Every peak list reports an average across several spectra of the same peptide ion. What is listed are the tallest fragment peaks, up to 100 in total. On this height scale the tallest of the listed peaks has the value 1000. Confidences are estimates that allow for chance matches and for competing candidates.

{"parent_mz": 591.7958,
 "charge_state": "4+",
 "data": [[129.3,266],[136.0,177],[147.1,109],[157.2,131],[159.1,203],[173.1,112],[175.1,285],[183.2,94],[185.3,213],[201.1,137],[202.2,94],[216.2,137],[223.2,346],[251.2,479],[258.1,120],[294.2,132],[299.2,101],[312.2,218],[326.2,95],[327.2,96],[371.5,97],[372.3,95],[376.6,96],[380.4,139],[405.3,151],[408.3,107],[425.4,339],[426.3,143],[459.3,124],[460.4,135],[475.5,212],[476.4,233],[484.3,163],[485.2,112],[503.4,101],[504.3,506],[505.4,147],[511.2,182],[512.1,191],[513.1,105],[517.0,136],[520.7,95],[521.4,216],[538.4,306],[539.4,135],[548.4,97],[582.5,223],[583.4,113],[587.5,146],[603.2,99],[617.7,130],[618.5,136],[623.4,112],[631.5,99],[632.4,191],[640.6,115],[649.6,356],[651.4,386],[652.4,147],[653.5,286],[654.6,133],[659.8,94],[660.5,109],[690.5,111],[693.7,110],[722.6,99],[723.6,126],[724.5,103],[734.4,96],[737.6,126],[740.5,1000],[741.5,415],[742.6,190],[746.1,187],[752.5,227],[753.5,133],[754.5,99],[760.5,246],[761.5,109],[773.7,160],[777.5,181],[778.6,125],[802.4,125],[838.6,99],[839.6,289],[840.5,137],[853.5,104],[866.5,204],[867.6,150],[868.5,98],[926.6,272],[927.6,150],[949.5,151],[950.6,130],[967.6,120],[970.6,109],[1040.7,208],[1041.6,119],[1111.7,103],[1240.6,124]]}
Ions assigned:
m/z 175.1: y1 +R
m/z 312.2: y2 +H
m/z 425.4: y3 +L
m/z 538.4: y4 +I
m/z 653.5: y5 +D
m/z 740.5: y6 +S
m/z 839.6: y7 +V
m/z 926.6: y8 +S
m/z 1041.6: y9 +N[Deamidated]
m/z 649.6: y12^2 +DAA
m/z 258.1: b2 +RT
m/z 405.3: b3 +M[Oxidation]
m/z 504.3: b4 +V
m/z 651.4: b5 +F
m/z 326.2: b5^2
m/z 752.5: b6 +T
m/z 866.5: b7 +N
m/z 967.6: b8 +T
m/z 484.3: b8^2
m/z 970.6: b18^2
m/z 408.3: y3-17
m/z 734.4: b6-18
m/z 949.5: b8-18
m/z 476.4: a4
m/z 623.4: a5
m/z 521.4: y4-17 or y9^2
m/z 505.4: b4 iso1
m/z 539.4: y4 iso1
m/z 652.4: b5 iso1
m/z 654.6: y5 iso1
m/z 741.5: y6 iso1
m/z 753.5: b6 iso1
m/z 840.5: y7 iso1
m/z 927.6: y8 iso1
Suggested sequence: RTM[Oxidation]VFTNTVDAAN[Deamidated]SVSDILHR (95%); alternatively RTM[Oxidation]VFTN[Deamidated]TVDAANSVSDILHR (5%)
These differ only in where the modification sits.
Modified residues: oxidation on M3 and deamidation on N13
Theoretical neutral mass: 2363.1540 Da
Backbone bonds with an ion: 17 of 20

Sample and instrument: Species sampled: Zea mays. Method used for fragmentation: HCD. MS2 resolution: low (0.5 m/z tolerance).